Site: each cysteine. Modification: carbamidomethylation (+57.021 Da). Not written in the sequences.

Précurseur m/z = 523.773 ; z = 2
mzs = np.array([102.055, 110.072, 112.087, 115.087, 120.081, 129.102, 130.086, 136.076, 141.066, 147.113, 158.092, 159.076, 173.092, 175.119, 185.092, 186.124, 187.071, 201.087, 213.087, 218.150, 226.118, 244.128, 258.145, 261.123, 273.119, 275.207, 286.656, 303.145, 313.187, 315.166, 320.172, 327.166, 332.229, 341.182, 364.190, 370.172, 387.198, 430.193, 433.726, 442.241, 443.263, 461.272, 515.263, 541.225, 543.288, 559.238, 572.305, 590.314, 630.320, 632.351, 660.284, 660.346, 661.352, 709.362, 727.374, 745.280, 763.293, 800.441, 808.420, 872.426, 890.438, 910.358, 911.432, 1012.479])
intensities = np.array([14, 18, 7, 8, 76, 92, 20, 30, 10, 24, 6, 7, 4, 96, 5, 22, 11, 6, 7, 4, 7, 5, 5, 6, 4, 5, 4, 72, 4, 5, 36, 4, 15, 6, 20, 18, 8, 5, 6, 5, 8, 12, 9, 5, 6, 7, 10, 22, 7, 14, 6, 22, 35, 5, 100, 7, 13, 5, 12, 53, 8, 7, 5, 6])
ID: YRPSGVPDR [99%]
Mods: none | Formula: C45H71N15O14 | Monoisotopic mass: 1045.5305 Da | Matched intensity: 51% | Bonds covered: 6 of 8 | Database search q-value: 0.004 | Neutral mass: 1045.531 Da | Stretches of unproven order: G5-V6, P7-D8
Interpreted peaks:
| m/z | ion |
|---|---|
| 175.119 | y_1 +R |
| 387.198 | y_3 +PD |
| 543.288 | y_5 +GV |
| 630.320 | y_6 +S |
| 727.374 | y_7 +P |
| 364.190 | y_7^2 |
| 442.241 | y_8^2 +R |
| 320.172 | b_2 +YR |
| 660.346 | b_6 |
| 872.426 | b_8 +PD |
| 158.092 | y_1-NH3 |
| 273.119 | y_2-NH3 |
| 370.172 | y_3-NH3 |
| 709.362 | y_7-H2O |
| 433.726 | y_8-NH3^2 |
| 303.145 | b_2-NH3 |
| 632.351 | a_6 |
| 515.263 | p-NH3^2 |
| 185.092 | PS internal |
| 213.087 | PD internal |
| 226.118 | SGV-H2O internal |
| 244.128 | SGV internal |
| 341.182 | PSGV internal |
| 112.087 | imm(R-NH3) |
| 136.076 | imm(Y) |

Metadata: The digestion used trypsin. Instrument = Q Exactive HF-X.